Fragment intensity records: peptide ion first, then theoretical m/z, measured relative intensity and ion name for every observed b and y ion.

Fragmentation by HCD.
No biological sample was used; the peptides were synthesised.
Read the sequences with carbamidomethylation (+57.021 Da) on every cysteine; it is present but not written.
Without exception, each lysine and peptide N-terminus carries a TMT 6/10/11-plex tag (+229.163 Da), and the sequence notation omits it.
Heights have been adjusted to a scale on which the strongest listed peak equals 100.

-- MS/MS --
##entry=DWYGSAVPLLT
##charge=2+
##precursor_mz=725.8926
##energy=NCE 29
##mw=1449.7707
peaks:
233.150 (15) y2
443.286 (43) y4
531.276 (3) b2
694.340 (3) b3
838.393 (6) b5
909.430 (49) b6
1008.499 (100) b7
1218.636 (16) b9

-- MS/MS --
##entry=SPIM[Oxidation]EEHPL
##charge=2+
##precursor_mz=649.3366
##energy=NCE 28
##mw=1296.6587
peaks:
229.155 (65) y2
317.202 (6) b1
366.214 (10) y3
495.256 (5) y4
527.339 (5) b3
535.263 (100) b7^2+
583.789 (8) b8^2+
674.374 (4) b4
803.417 (9) b5
932.460 (28) b6
981.471 (4) y8
1069.519 (29) b7

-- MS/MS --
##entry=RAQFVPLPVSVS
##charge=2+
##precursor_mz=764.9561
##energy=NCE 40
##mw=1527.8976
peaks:
205.118 (5) y2
292.150 (2) y3
386.271 (7) b1
457.308 (3) b2
464.782 (100) b6^2+
488.271 (8) y5
521.324 (79) b7^2+
569.850 (21) b8^2+
585.367 (4) b3
619.385 (11) b9^2+
662.901 (4) b10^2+
732.435 (16) b4
831.504 (28) b5
928.557 (5) b6
1041.641 (34) b7
1138.693 (1) b8
1237.762 (2) b9

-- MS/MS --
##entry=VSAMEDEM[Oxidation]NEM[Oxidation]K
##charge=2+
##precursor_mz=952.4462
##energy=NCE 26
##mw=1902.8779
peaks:
329.239 (62) b1
376.276 (25) y1
416.271 (12) b2
487.308 (25) b3
523.311 (25) y2
618.348 (25) b4
747.391 (38) b5
766.397 (12) y4
862.418 (100) b6
913.432 (25) y5
991.460 (25) b7
1042.475 (50) y6
1157.502 (25) y7
1286.544 (25) y8
1381.581 (12) b10
1575.654 (25) y11

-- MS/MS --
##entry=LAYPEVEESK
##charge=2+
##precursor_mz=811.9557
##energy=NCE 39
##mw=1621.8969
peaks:
343.254 (63) b1
376.276 (18) y1
414.291 (100) b2
463.308 (28) y2
523.782 (2) y7^2+
577.355 (46) b3
592.350 (16) y3
721.393 (13) y4
820.461 (10) y5
902.518 (3) b6
949.504 (3) y6
1031.561 (3) b7
1046.557 (34) y7
1160.604 (2) b8
1209.620 (7) y8
1280.657 (6) y9

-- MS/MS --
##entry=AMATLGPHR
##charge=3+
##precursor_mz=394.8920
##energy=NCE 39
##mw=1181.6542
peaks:
156.593 (4) y2^2+
175.119 (63) y1
205.119 (18) y3^2+
233.630 (11) y4^2+
290.172 (2) y5^2+
301.207 (70) b1
312.178 (31) y2
409.231 (36) y3
432.248 (100) b2
466.252 (89) y4
503.285 (99) b3
579.336 (23) y5
604.333 (45) b4
680.384 (4) y6
774.438 (1) b6

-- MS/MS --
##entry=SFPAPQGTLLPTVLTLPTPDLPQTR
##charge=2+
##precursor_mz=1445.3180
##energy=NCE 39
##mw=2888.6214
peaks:
175.119 (10) y1
317.202 (44) b1
464.271 (60) b2
501.278 (24) y4
561.323 (11) b3
614.362 (100) y5
632.361 (50) b4
826.442 (12) y7
857.472 (8) b6
914.493 (6) b7
1015.541 (16) b8
1024.542 (30) y9
1128.625 (18) b9
1129.641 (7) y21^2+
1137.626 (7) y10
1238.674 (13) y11
1241.709 (23) b10
1351.758 (7) y12
1648.927 (27) y15
1762.011 (6) y16

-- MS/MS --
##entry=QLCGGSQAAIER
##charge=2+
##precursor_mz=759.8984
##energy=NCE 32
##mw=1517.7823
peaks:
175.119 (86) y1
358.229 (100) b1
471.313 (43) b2
631.344 (29) b3
888.453 (29) y9
960.477 (14) b7
1031.514 (14) b8
1048.484 (43) y10
1102.551 (29) b9
1161.568 (57) y11
1344.678 (29) b11

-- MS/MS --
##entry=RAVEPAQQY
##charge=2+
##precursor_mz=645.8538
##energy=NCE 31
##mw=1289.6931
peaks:
182.081 (16) y1
310.140 (15) y2
343.213 (17) b4^2+
386.271 (7) b1
391.740 (15) b5^2+
427.258 (20) b6^2+
438.198 (3) y3
457.308 (5) b2
491.288 (92) b7^2+
555.317 (100) b8^2+
556.377 (5) b3
606.288 (26) y5
685.419 (71) b4
735.331 (2) y6
782.472 (3) b5
853.509 (48) b6
981.568 (79) b7
1109.626 (5) b8

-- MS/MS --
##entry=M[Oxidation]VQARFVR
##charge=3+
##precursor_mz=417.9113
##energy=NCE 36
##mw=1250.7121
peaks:
175.119 (100) y1
274.187 (28) y2
289.182 (4) y4^2+
324.701 (9) y5^2+
377.206 (22) b1
388.730 (11) y6^2+
416.239 (12) b5^2+
421.256 (72) y3
438.264 (64) y7^2+
476.274 (15) b2
489.773 (3) b6^2+
539.307 (2) b7^2+
604.333 (3) b3
648.394 (2) y5
675.370 (2) b4
776.453 (3) y6
875.521 (5) y7